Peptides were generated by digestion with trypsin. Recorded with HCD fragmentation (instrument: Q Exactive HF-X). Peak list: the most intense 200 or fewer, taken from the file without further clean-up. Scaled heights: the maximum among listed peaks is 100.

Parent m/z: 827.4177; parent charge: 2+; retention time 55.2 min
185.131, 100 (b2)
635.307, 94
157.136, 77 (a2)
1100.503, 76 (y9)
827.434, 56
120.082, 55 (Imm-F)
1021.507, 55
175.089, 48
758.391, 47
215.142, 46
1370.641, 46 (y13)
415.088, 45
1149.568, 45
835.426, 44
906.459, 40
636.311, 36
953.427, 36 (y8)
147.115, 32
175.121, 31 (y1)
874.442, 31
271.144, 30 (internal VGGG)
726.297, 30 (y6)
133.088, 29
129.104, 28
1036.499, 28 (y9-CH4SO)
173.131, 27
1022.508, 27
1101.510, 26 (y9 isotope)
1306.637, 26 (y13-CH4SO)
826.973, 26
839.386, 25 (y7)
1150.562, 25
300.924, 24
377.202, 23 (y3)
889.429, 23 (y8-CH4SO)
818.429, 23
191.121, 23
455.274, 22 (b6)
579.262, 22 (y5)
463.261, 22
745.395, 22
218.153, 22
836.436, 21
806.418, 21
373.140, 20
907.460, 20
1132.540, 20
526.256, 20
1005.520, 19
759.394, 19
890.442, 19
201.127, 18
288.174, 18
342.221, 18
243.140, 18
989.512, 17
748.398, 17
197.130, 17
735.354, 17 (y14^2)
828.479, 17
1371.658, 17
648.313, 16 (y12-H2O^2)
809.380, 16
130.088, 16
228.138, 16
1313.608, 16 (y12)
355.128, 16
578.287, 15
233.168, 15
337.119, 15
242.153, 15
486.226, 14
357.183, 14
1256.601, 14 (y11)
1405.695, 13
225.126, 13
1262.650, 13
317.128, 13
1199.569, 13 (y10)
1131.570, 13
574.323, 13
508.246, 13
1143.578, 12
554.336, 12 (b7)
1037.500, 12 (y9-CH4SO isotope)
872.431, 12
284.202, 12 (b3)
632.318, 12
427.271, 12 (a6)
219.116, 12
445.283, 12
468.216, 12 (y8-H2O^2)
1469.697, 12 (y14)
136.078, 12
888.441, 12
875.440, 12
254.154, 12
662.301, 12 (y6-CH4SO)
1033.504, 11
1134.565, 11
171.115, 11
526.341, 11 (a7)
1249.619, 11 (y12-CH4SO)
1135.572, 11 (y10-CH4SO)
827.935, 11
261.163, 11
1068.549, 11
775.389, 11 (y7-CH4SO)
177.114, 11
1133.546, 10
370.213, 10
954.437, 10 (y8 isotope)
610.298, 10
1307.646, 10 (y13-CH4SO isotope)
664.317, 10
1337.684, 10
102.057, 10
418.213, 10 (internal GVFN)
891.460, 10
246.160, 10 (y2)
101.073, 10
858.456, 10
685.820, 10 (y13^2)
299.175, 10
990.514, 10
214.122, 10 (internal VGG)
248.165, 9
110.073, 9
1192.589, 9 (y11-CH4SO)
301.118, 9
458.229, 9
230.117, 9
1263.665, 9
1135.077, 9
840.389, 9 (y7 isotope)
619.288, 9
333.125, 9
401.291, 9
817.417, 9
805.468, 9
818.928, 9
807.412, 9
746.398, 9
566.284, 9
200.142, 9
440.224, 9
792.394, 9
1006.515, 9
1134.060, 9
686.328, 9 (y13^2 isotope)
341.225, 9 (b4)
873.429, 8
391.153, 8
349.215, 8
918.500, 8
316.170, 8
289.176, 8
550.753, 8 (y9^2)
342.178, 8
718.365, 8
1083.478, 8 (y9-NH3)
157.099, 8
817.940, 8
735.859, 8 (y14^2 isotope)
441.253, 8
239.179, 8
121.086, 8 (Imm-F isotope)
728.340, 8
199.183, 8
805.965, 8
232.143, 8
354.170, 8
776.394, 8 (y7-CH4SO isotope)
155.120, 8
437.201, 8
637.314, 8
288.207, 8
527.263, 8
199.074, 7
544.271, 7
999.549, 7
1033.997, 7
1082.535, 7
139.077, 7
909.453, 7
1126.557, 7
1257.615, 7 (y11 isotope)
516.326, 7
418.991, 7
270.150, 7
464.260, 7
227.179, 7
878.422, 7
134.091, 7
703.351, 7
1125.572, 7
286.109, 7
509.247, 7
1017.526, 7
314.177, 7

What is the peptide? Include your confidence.
AIVGGGVFNLM[+15.9949]SDMAR - firm, 99%

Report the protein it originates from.
Arginine-ornithine antiporter (arcD, A0AAW9JMN6, Carnobacterium maltaromaticum), residues 22 to 37.

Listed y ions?
y1, y2, y3, y5, y6, y7, y8, y9, y10, y11, y12, y13 and y14.

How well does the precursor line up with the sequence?
Error +11.7 ppm vs. calculated m/z 827.4080.